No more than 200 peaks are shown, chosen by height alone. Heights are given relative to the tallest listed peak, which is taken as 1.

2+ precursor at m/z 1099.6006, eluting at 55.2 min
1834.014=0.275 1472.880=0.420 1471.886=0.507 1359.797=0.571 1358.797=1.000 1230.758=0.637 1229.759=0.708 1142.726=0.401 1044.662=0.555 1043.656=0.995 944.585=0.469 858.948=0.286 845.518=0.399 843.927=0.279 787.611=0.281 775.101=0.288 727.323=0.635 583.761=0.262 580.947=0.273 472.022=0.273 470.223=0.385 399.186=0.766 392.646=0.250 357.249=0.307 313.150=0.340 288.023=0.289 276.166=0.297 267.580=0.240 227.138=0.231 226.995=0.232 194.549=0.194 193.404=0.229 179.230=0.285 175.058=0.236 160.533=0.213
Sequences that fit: {"[+42.0106]-LAGDAQELESVVVTTALGVKR": 0.90}
PTMs: acetylation on the N-terminus | Formula: C95H164N26O33 | Intensity explained: 62% | Bonds covered: 10 of 20
Interpreted peaks:
| m/z | ion |
|---|---|
| 845.518 | y(8) |
| 944.585 | y(9) |
| 1043.656 | y(10) |
| 1142.726 | y(11) |
| 1229.759 | y(12) |
| 1358.797 | y(13) |
| 1471.886 | y(14) |
| 227.138 | b(2) |
| 399.186 | b(4) |
| 470.223 | b(5) |
| 727.323 | b(7) |
| 1044.662 | y(10) iso1 |
| 1230.758 | y(12) iso1 |
| 1359.797 | y(13) iso1 |
| 1472.880 | y(14) iso1 |

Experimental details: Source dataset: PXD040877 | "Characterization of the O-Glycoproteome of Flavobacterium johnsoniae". The sample analysed here came from Flavobacterium johnsoniae UW101. The sample: strain: UW101; extract: SDS-PAGE gel bands, trypsin digest. enzyme=trypsin. Acquisition instrument: Orbitrap Fusion Lumos.